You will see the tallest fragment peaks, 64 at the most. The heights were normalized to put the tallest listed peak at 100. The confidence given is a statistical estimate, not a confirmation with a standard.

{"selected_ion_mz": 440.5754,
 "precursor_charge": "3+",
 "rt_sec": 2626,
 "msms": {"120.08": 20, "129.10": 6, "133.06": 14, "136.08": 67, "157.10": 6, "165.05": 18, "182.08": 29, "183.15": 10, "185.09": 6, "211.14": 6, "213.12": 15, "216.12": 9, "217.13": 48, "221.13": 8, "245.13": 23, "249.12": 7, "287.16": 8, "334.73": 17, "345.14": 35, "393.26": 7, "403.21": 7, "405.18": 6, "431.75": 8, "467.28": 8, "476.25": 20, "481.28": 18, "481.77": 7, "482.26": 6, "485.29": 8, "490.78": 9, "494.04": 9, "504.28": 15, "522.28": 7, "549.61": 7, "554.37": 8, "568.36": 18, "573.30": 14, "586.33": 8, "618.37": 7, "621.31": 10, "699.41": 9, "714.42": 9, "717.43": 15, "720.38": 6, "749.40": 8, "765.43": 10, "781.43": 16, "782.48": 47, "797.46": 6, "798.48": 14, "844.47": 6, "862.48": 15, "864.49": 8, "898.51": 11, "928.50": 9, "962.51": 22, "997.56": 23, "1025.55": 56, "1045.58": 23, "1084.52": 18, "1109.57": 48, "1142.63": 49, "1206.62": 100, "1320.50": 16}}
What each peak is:
- 120.08: immonium F
- 136.08: immonium Y
- 182.08: y1
- 183.15: a2
- 211.14: b2
- 345.14: y2
- 431.75: b7^2
- 586.33: y4
- 621.31: int PFTM[Oxidation]K
- 714.42: y5
- 749.40: int PFTM[Oxidation]KK
- 797.46: y6-CH4SO
- 798.48: b7-CH4SO
- 844.47: b7-H2O
- 862.48: b7
- 962.51: y7
- 1045.58: y8-CH4SO
- 1109.57: y8
- 1142.63: y9-CH4SO
- 1206.62: y9
Putative peptide: LPFTM[Oxidation]KKIYY (confidence 99%)
Modifications: oxidation on M5
Elemental formula: C65H98N12O15S
Precursor error: +3.7 ppm
Intensity explained: 45%
Bonds covered: 8 of 9
Protein: Shieldin complex subunit 2 (SHLD2, Q86V20)
Protein positions: 721-730
Stretches of unproven order: T4-M5

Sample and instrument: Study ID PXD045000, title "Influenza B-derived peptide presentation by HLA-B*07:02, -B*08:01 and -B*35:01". The specimen is from Homo sapiens. Experimental condition: strain: C1R.B*35:01; material: B-lymphoblastoid cells; genotype: transfected with HLA-B*35:01; treatment: uninfected; extract: HLA class I peptides immunopurified with W6/32 antibody; fraction: pool 6. Protease digestion: not performed. The mass spectrometer used for acquisition was Q Exactive.